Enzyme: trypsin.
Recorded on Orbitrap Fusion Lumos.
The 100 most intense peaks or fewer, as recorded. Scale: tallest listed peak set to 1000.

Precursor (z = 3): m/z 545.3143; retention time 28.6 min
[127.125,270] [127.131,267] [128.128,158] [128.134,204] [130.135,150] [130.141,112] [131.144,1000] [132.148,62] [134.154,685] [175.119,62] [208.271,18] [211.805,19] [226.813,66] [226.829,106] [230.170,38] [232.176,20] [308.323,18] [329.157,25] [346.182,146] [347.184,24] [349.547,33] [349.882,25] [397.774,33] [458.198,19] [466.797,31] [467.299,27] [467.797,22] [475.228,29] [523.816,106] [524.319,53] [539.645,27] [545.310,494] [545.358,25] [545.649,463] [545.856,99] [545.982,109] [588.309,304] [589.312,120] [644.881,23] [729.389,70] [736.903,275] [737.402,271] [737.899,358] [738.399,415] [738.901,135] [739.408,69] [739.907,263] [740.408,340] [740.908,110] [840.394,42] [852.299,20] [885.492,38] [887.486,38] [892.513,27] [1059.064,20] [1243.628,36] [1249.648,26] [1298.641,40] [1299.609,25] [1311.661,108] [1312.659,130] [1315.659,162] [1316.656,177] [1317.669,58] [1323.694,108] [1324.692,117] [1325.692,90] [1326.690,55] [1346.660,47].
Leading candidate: (+304.21)-GK(+304.21)HDIEGNR
Probability: 0.99
Next best: none
Calculated mass: 1632.9193 Da
Matched intensity: 54%
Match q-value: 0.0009
Neutral mass: 1632.921 Da
Order not fixed by the main ion series: G1-K2, H3-D4, G7-N8
Identified fragments: 131.144 (tag reporter) | 134.154 (tag reporter) | 545.310 (parent+++) | 545.649 (parent+++ M+1) | 588.309 (y5+) | 127.125 (tag reporter) | 127.131 (tag reporter) | 128.134 (tag reporter) | 128.128 (tag reporter) | 130.135 (tag reporter) | 346.182 (y3+) | 589.312 (y5+ M+1) | 130.141 (tag reporter) | 545.982 (parent+++ M+2) | 523.816 (b4++) | 132.148 (tag reporter) | 175.119 (y1+) | 524.319 (b4++ M+1) | 840.394 (y7+) | 397.774 (b2++) | 475.228 (y4+) | 539.645 (parent-NH3+++) | 329.157 (y3-NH3+) | 347.184 (y3+ M+1) | 644.881 (b6++) | 458.198 (y4-NH3+)